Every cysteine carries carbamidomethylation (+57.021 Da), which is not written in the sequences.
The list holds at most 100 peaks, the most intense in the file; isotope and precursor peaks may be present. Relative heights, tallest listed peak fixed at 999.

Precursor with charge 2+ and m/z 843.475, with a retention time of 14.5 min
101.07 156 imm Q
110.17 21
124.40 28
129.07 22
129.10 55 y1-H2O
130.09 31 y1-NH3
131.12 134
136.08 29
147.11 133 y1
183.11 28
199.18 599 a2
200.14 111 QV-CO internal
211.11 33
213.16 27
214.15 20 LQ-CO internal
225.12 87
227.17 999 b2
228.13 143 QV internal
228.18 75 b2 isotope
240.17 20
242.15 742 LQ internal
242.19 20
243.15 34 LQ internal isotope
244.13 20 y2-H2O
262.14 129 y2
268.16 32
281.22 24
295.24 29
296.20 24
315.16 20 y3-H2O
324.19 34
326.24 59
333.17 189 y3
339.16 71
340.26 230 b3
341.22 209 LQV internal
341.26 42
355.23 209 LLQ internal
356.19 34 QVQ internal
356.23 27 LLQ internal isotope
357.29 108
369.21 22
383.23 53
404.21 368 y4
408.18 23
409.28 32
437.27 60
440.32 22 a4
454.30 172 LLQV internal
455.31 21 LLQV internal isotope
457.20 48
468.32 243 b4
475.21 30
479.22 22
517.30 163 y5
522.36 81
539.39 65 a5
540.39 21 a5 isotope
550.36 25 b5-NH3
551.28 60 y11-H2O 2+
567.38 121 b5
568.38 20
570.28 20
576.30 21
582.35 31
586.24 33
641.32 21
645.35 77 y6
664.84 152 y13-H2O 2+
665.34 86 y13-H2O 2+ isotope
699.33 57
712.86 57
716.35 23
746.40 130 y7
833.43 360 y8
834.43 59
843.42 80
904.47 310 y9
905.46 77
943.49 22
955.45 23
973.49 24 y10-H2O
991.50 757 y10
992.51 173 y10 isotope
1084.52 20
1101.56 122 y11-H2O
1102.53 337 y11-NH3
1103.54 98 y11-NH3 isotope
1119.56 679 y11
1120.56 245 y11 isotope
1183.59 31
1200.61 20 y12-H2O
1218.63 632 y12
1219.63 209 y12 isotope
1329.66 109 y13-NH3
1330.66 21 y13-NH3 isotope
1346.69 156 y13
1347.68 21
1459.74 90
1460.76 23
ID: LLLQVQSASTQIAADK, high, 99%
PTMs: none
Explained intensity: 84%
Bonds covered: 14 of 15
Protein match: Mitochondrial substrate carrier family protein ancA (ancA, O97470)
Position in protein: 38-53
Residues the ladder does not order: none

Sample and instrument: The study covers Dictyostelium discoideum and Salmonella enterica subsp. enterica serovar Typhimurium str. 14028S. The study asks how the Salmonella Typhimurium effectors SopB and SifA remodel the Salmonella-containing vacuole in the amoeba Dictyostelium discoideum. Fractions enriched in the vacuoles were isolated from amoebae infected with wild-type, sopB or sifA bacteria and analysed by gel-fractionated shotgun proteomics. Recorded for this sample: fraction: gel slice 1. The digestion used trypsin. Setup: Q Exactive, HCD.